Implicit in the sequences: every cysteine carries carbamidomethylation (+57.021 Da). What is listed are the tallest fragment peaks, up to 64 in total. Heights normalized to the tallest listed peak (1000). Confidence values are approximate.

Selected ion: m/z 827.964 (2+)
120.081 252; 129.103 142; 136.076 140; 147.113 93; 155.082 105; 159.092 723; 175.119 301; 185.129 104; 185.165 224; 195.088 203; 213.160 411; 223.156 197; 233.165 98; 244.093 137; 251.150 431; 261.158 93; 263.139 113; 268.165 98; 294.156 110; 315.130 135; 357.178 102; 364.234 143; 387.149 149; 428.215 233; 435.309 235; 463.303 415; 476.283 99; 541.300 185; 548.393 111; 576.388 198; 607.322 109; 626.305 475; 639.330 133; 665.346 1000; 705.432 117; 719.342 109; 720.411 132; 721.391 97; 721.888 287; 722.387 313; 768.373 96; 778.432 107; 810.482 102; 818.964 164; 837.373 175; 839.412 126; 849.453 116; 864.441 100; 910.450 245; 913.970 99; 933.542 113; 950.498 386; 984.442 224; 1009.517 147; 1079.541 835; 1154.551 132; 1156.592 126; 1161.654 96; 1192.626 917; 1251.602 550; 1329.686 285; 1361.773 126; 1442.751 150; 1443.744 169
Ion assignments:
175.119 y(1)
476.283 y(4)
607.322 y(5)
720.411 y(6)
849.453 y(7)
950.498 y(8)
1079.541 y(9)
1192.626 y(10)
1329.686 y(11)
665.346 y(11)++
721.888 y(12)++
778.432 y(13)++
213.160 b(2)
463.303 b(4)
576.388 b(5)
705.432 b(6)
185.165 a(2)
435.309 a(4)
548.393 a(5)
818.964 prec-H2O++
223.156 internal LH-CO
251.150 internal LH
364.234 internal LLH
722.387 y(12)++ M+1
Sequence: VLLHLETELMSTLR (0.99)
Modifications: none | Monoisotopic mass: 1653.9124 Da | Share of listed intensity explained: 53% | Backbone bonds with an ion: 11 of 13 | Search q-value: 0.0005 | Protein's organism: Photorhabdus laumondii | Precursor neutral mass: 1653.913 Da

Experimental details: The sample was taken from Photorhabdus laumondii. Proteolytic enzyme: trypsin. Instrument for these spectra: Q Exactive.